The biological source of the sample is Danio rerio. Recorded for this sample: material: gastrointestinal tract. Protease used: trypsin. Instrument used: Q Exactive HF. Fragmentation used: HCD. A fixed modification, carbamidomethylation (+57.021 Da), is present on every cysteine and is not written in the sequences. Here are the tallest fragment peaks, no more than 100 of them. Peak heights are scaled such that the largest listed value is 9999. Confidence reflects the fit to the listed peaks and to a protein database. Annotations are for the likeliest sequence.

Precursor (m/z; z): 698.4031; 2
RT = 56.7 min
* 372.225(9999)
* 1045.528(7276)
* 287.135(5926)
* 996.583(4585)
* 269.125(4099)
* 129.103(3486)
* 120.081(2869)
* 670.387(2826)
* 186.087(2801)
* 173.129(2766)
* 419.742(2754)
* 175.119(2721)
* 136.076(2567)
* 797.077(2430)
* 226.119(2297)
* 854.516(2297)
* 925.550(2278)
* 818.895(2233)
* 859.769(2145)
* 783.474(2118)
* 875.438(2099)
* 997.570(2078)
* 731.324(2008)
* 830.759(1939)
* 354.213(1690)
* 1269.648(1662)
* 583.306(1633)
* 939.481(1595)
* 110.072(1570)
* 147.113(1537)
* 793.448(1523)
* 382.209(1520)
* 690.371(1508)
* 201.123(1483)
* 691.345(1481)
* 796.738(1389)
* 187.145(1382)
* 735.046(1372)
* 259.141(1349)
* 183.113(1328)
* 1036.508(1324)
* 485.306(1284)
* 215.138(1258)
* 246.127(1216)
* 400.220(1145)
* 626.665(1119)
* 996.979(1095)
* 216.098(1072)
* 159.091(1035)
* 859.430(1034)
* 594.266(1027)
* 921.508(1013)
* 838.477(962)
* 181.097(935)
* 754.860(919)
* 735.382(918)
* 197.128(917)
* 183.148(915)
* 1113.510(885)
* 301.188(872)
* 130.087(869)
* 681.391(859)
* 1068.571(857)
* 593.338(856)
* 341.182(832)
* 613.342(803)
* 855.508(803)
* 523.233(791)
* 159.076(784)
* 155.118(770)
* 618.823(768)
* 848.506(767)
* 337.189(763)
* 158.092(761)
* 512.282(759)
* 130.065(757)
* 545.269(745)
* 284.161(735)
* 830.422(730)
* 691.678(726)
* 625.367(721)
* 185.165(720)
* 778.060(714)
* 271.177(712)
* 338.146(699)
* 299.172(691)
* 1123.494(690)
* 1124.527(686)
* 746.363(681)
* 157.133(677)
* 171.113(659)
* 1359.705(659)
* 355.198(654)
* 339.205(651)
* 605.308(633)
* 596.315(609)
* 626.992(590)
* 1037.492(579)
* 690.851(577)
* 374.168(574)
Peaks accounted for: 147.113 [y1+], 372.225 [y3+], 485.306 [y4+], 670.387 [y6+], 783.474 [y7+], 854.516 [y8+], 925.550 [y9+], 996.583 [y10+], 186.087 [b2+], 287.135 [b3+], 400.220 [b4+], 129.103 [y1-H2O+], 130.087 [y1-NH3+], 354.213 [y3-H2O+], 355.198 [y3-NH3+], 269.125 [b3-H2O+], 382.209 [b4-H2O+], 158.092 [a2+], 259.141 [a3+], 299.172 [internal-LGQ], 339.205 [internal-QIP]
Ranking:
#1 ANTIAAALGQIPQK, probability 99%
Formula: C61H106N18O19; Theoretical neutral mass: 1394.7882 Da; Observed mass: 1394.792 Da